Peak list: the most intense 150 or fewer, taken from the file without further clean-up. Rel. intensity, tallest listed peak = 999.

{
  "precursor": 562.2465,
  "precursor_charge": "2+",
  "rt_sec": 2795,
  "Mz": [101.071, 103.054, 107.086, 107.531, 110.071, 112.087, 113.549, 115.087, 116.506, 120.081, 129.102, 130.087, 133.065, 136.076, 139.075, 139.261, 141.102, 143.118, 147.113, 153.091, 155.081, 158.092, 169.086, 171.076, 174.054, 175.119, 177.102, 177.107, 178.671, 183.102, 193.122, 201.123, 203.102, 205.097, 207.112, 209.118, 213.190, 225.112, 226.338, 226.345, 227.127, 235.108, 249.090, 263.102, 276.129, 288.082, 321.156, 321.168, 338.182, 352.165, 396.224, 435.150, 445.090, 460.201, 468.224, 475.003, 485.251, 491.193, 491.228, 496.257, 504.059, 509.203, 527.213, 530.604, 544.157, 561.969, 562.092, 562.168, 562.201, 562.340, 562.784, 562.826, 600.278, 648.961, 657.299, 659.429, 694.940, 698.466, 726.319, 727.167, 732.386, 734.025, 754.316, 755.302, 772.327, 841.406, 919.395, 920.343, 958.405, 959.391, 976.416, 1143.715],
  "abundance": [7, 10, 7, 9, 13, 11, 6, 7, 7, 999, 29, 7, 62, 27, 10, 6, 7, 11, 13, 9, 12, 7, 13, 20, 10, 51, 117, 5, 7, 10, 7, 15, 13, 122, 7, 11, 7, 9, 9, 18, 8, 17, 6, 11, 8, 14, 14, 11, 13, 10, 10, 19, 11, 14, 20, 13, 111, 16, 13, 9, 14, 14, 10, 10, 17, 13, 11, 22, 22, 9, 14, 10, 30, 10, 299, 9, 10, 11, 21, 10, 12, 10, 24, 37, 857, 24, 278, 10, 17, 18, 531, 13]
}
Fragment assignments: y1 175.119; y2 338.182; y3 485.251; y4 600.278; y5 657.299; y6 772.327; y7 919.395; y7^2 460.201; y8 976.416; b2 205.097; b3 352.165; y1-NH3 158.092; y2-NH3 321.156; y3-NH3 468.224; y6-H2O 754.316; y6-NH3 755.302; y8-H2O 958.405; y8-NH3 959.391; a2 177.102; internal FD-CO 235.108; internal FD 263.102; internal DGD 288.082; internal FDGD 435.150; imm(R-NH3) 112.087; imm(F) 120.081; imm(Y) 136.076
Call: FGFDGDFYR - secure
Precursor mass error: +1.2 ppm; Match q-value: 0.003; Protein match: Collagen type I alpha 2 chain (COL1A2, A0A8C6E6G6); Residues: 1108-1116; Specificity: one end was not made by the enzyme; Order not shown by the fragments: none

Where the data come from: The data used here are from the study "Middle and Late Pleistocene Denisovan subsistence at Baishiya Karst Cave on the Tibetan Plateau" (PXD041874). Palaeoproteomic (ZooMS and shotgun LC-MS/MS) study of the Pleistocene faunal assemblage from a cave on the Tibetan Plateau, used to identify animal taxa and a hominin rib and to study Denisovan subsistence. Modern reference bones of mammal species living in or around the Tibetan Plateau were analysed by LC-MS/MS to build a collagen peptide reference database for taxonomic identification. Bone powder (10-30 mg) extracted with ammonium bicarbonate at 65 °C and/or HCl demineralization, trypsin digestion, C18 ZipTip clean-up; EASY-nLC 1200, 77 min gradient, Orbitrap Exploris 480, data-dependent HCD MS/MS. Experimental condition: material: bone; setting: modern reference specimen. Protein digestion was performed with trypsin. Acquisition instrument: Orbitrap Exploris 480.